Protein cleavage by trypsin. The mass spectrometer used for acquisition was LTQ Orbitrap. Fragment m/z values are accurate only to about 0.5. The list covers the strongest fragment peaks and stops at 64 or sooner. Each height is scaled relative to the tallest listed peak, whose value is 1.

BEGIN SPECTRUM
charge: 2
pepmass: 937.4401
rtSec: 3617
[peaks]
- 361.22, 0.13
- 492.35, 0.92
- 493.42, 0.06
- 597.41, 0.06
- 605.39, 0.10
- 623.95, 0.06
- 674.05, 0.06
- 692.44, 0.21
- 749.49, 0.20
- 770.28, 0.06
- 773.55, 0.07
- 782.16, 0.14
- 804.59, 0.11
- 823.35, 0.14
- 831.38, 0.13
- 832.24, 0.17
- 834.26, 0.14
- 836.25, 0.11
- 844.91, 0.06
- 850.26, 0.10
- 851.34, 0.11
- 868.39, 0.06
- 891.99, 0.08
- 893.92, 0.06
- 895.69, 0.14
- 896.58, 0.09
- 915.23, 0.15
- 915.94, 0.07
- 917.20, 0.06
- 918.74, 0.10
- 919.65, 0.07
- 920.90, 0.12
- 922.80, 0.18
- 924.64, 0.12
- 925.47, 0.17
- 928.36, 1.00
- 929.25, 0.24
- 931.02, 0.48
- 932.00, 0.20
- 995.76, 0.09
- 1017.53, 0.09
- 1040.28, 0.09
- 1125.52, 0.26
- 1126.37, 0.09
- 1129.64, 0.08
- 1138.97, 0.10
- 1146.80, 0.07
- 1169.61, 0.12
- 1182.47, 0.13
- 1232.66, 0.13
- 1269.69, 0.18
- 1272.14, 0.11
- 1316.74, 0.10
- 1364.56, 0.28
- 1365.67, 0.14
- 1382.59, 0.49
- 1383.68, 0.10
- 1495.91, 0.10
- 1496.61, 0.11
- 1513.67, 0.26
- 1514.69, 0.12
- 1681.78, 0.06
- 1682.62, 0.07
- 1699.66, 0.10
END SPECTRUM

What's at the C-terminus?
Arginine, symbol R.

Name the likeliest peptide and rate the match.
NAIC[Carbamidomethyl]VFEQYGSIMWR
Conf.: almost certain
Other contenders: none in contention

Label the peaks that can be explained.
361.22 y2 | 492.35 y3 | 493.42 y3 isotope | 605.39 y4 | 692.44 y5 | 749.49 y6 | 834.26 b7 | 844.91 y13++ | 928.36 prec-H2O++ | 1040.28 y8 | 1125.52 b9 | 1126.37 b9 isotope | 1169.61 y9 | 1182.47 b10 | 1269.69 b11 | 1316.74 y10 | 1364.56 b12-H2O | 1382.59 b12 | 1383.68 b12 isotope | 1496.61 b13-NH3 | 1513.67 b13 | 1514.69 b13 isotope | 1681.78 b14-H2O | 1682.62 b14-NH3 | 1699.66 b14